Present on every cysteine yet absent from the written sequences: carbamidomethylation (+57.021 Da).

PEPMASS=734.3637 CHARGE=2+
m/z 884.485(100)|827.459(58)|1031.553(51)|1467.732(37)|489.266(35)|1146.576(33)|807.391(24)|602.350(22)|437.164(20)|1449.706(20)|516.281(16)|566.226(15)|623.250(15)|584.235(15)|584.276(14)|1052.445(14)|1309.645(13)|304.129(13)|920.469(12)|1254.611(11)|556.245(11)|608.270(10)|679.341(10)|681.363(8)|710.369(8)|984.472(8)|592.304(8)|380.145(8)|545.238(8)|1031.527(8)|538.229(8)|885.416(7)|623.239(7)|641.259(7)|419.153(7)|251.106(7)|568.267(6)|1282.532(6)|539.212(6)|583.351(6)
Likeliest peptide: GTYDFGPQLNDLK
Certainty: 99%
Alternative assignments: n/a
Elemental formula: C66H98N16O22
Calculated monoisotopic mass: 1466.7042 Da
Precursor mass error: +5.9 ppm
Bond coverage: 7 of 12
Measured neutral mass: 1466.713 Da
Peak identities:
y4: 489.266
y5: 602.350
y7: 827.459
y8: 884.485
y9: 1031.553
y9++: 516.281
y10: 1146.576
y11: 1309.645
b4: 437.164
b5: 584.235
b6: 641.259
b3-H2O: 304.129
b4-H2O: 419.153
b5-H2O: 566.226
b6-H2O: 623.250
int(TYD): 380.145

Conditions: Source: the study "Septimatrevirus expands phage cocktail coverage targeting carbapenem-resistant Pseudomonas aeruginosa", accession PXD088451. Proteins were cut into peptides with trypsin. Instrument | timsTOF HT.